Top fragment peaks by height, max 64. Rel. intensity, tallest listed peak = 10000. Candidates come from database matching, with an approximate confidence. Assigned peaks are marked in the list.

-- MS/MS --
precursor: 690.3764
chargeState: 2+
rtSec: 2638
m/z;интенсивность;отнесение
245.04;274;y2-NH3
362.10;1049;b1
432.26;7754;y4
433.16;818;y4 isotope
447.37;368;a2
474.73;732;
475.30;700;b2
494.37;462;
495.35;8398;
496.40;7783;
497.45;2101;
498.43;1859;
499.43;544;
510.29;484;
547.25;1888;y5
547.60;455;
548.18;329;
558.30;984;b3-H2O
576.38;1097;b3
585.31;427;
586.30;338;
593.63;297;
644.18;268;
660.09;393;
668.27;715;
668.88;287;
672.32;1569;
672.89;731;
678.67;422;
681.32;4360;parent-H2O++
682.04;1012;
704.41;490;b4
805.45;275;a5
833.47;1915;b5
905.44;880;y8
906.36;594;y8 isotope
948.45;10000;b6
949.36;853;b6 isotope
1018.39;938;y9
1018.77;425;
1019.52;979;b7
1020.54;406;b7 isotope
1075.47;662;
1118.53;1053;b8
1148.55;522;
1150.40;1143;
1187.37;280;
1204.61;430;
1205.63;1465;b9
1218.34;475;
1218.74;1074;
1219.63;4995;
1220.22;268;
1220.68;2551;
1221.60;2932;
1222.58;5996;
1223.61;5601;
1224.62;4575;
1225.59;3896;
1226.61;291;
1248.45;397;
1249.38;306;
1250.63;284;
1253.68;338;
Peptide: [TMTpro]-GLTQEDAVSR (firm, 99%)
Mods: a TMTpro tag on the N-terminus
Formula: C51[13C]7H99N15[15N]2O21
Error: +0.4 ppm
Explained intensity: 37%
Residues the ladder does not order: none

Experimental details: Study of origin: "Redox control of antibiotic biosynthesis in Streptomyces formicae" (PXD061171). Sample origin: Streptomyces formicae. Experimental condition: material: whole-cell biomass; medium: SFM agar; time: 5 days growth. Enzyme used for proteolysis: trypsin. Peptides were fragmented with CID and the spectra were recorded on Orbitrap Eclipse. Expect fragment mass errors of up to 0.5 m/z.